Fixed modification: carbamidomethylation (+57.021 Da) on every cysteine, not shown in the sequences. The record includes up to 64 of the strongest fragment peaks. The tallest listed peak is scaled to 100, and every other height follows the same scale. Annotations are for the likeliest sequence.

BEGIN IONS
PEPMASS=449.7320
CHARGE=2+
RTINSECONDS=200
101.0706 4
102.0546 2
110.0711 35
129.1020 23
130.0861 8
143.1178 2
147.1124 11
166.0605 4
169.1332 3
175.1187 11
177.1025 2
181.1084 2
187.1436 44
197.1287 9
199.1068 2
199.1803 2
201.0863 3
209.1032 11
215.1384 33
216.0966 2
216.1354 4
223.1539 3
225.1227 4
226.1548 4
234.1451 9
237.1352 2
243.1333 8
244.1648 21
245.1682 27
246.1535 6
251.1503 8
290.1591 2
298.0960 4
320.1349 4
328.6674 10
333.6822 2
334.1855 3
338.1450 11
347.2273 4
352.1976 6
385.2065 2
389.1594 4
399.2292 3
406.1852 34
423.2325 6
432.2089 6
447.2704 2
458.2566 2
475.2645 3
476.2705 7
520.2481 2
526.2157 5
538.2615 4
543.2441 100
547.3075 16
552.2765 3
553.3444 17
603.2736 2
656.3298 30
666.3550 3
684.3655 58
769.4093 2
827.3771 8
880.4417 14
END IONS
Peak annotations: 543.2441 y4; 110.0711 immonium H; 406.1852 y3; 215.1384 a2; 656.3298 y5; 175.1187 y1; 328.6674 y5^2; 243.1333 b2; 251.1503 LH internal; 246.1535 y2; 526.2157 y4-17; 298.0960 HC internal; 225.1227 b2-18; 389.1594 y3-17; 475.2645 b4-18; 223.1539 LH-28 internal; 385.2065 y6^2; 102.0546 a1; 769.4093 y6
Candidate: ELLHCAR
Posterior probability: 99%
Could also be: nothing close
PTMs: only the fixed ones; Matched intensity: 44%; Backbone bonds with an ion: 6 of 6; Precursor neutral mass: 897.449 Da; Residues whose order the peaks leave open: none

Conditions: The digest was prepared with trypsin. Instrument: Orbitrap Fusion Lumos.